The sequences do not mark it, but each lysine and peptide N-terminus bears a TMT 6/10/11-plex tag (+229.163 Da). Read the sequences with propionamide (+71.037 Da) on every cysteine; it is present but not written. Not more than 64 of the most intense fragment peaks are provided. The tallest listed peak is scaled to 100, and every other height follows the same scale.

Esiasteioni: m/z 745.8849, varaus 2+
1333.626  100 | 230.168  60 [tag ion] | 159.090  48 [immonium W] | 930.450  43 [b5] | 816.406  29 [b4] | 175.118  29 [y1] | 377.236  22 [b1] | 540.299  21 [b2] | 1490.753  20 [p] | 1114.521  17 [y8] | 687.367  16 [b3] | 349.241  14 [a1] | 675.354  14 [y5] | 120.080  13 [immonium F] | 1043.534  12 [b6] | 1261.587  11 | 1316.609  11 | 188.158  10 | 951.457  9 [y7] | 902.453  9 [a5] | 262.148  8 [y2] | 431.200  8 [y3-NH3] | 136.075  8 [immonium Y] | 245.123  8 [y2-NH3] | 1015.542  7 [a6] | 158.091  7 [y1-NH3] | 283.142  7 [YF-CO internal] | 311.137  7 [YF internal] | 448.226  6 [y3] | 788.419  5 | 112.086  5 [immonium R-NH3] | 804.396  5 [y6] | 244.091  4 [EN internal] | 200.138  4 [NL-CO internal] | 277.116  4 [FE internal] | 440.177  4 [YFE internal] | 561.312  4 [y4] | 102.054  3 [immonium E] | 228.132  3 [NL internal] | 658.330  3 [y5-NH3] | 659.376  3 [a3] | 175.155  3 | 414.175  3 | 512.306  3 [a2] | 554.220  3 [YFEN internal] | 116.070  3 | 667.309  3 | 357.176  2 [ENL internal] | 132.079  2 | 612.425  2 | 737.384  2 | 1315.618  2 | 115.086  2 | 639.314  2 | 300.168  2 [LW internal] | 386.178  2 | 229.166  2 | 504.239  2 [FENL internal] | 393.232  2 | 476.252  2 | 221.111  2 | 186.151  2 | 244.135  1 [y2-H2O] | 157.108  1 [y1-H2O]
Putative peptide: FYFENLWSR
Assignment confidence: confident
Lower-ranked matches: none
Modified residues: only the fixed ones
Backbone bonds with an ion: 8 of 8
Precursor neutral mass: 1489.755 Da

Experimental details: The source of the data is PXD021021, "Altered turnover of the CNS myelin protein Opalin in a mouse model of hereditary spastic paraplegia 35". This one is from Mus musculus. The study asks how loss of fatty acid 2-hydroxylase (FA2H), the cause of spastic paraplegia 35, changes the protein make-up of central nervous system myelin. Brain myelin from wild-type and FA2H knockout mice aged 6, 13 and 17 months was compared by TMT-labelled quantitative proteomics. Conditions of this sample: material: brain myelin; mixed conditions: wild type and FA2H knockout at 6, 13 and 17 months. Digested with trypsin. Mass spectrometer: LTQ Orbitrap Velos. Where isotope peaks gave a fragment's charge, it was converted to its singly charged m/z.